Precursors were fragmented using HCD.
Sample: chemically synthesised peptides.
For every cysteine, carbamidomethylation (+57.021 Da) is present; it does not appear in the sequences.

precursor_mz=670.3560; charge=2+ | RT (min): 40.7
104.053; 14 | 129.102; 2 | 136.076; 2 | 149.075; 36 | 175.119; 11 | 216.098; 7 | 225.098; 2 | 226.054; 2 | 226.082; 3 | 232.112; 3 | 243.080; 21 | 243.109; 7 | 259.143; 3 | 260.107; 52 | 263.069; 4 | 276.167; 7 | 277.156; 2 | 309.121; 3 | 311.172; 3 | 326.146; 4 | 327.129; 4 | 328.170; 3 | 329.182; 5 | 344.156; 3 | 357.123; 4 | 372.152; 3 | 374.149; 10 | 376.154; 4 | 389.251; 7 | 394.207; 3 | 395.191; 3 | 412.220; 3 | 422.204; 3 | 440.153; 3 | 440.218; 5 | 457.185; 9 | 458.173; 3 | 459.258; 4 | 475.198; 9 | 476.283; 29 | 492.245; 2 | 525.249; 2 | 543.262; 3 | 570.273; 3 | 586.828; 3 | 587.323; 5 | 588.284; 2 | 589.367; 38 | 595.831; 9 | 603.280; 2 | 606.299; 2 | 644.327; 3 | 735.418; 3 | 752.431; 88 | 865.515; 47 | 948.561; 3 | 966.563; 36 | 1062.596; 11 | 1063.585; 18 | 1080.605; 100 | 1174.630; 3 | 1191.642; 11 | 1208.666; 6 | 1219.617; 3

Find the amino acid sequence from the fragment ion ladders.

With a charge of 2+, the precursor at m/z 670.3560 amounts to 1338.697 Da as a neutral molecule.

Here is the y series, read from the C-terminus and starting from water plus a proton (19.018):
y1 175.119: +156.101 = R
y2 276.167: +101.048 = T
y3 389.251: +113.084 = L/I
y4 476.283: +87.032 = S
y5 589.367: +113.084 = L/I
y6 752.431: +163.064 = Y
y7 865.515: +113.084 = L/I
y8 966.563: +101.048 = T
y9 1080.605: +114.042 = N
y10 1208.666: +128.061 = Q
Difference between MH+ and the last y ion: 131.04 = M

Series: b; read from: N-terminus; start: a proton (1.007):
b2 260.107: +259.100 = a gap that fits C(+57.02) + V, or M + Q (order open)
b3 374.149: +114.042 = N
b4 475.198: +101.049 = T
b5 588.284: +113.086 = L/I

Peptide match MQNTLYLSLTR; calc. mass 1338.697 Da. Telling L from I takes more than these masses.

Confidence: firm, 99%
Marked peaks: 104.053 is imm M; 136.076 is imm Y; 175.119 is y1; 216.098 is int(NT); 232.112 is a2; 243.080 is b2-NH3; 243.109 is int(QN); 259.143 is y2-NH3; 260.107 is b2; 276.167 is y2; 277.156 is int(LY); 311.172 is int(NTL-H2O); 326.146 is int(QNT-H2O); 329.182 is int(NTL); 344.156 is int(QNT); 357.123 is b3-NH3; 374.149 is b3; 389.251 is y3; 457.185 is b4-H2O; 458.173 is b4-NH3; 459.258 is y4-NH3; 475.198 is b4; 476.283 is y4; 492.245 is int(NTLY); 570.273 is b5-H2O; 588.284 is b5; 589.367 is y5; 595.831 is y10-H2O++; 752.431 is y6; 865.515 is y7; 948.561 is y8-H2O; 966.563 is y8; 1062.596 is y9-H2O; 1063.585 is y9-NH3; 1080.605 is y9; 1191.642 is y10-NH3; 1208.666 is y10